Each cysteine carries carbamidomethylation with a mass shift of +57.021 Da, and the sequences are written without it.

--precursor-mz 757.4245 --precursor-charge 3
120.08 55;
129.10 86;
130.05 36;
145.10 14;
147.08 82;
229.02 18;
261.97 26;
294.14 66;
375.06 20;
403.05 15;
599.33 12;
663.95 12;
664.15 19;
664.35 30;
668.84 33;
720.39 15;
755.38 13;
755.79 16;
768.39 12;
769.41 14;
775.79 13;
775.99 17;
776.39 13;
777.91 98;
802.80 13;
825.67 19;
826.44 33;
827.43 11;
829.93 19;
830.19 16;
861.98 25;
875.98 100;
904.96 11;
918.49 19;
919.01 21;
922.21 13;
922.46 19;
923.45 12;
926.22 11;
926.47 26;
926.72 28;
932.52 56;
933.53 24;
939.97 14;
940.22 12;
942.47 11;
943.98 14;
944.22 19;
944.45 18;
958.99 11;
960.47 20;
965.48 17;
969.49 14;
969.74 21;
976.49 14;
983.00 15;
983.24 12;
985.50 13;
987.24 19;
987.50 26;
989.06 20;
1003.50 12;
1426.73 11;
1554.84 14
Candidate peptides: {"KPEPLFRSVGNTIDPVILFQ": "90%"}
PTMs: none
Molecular formula: C106H168N26O29
Calculated monoisotopic mass: 2269.2471 Da
Matched intensity: 37%
Backbone bonds with an ion: 7 of 19
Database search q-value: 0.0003
Order not shown by the fragments: K1-I13
Assigned peaks:
120.08 55 imm. F;
129.10 86 unassigned;
130.05 36 y1-NH3;
145.10 14 unassigned;
147.08 82 y1;
229.02 18 unassigned;
261.97 26 unassigned;
294.14 66 y2;
375.06 20 unassigned;
403.05 15 unassigned;
599.33 12 unassigned;
663.95 12 unassigned;
664.15 19 unassigned;
664.35 30 unassigned;
668.84 33 unassigned;
720.39 15 b13 2+;
755.38 13 unassigned;
755.79 16 unassigned;
768.39 12 unassigned;
769.41 14 b14-NH3 2+;
775.79 13 unassigned;
775.99 17 unassigned;
776.39 13 unassigned;
777.91 98 b14 2+;
802.80 13 unassigned;
825.67 19 unassigned;
826.44 33 b15 2+;
827.43 11 unassigned;
829.93 19 unassigned;
830.19 16 unassigned;
861.98 25 unassigned;
875.98 100 b16 2+;
904.96 11 unassigned;
918.49 19 unassigned;
919.01 21 unassigned;
922.21 13 unassigned;
922.46 19 unassigned;
923.45 12 unassigned;
926.22 11 unassigned;
926.47 26 unassigned;
926.72 28 unassigned;
932.52 56 b17 2+;
933.53 24 unassigned;
939.97 14 unassigned;
940.22 12 unassigned;
942.47 11 unassigned;
943.98 14 unassigned;
944.22 19 unassigned;
944.45 18 unassigned;
958.99 11 unassigned;
960.47 20 unassigned;
965.48 17 unassigned;
969.49 14 unassigned;
969.74 21 unassigned;
976.49 14 unassigned;
983.00 15 unassigned;
983.24 12 unassigned;
985.50 13 unassigned;
987.24 19 unassigned;
987.50 26 unassigned;
989.06 20 b18 2+;
1003.50 12 unassigned;
1426.73 11 unassigned;
1554.84 14 unassigned

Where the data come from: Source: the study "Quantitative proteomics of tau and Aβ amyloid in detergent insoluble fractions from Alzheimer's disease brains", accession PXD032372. The material is from Homo sapiens. Proteins were cut into peptides with Lys-N. Instrument: Orbitrap Eclipse; fragmentation: HCD.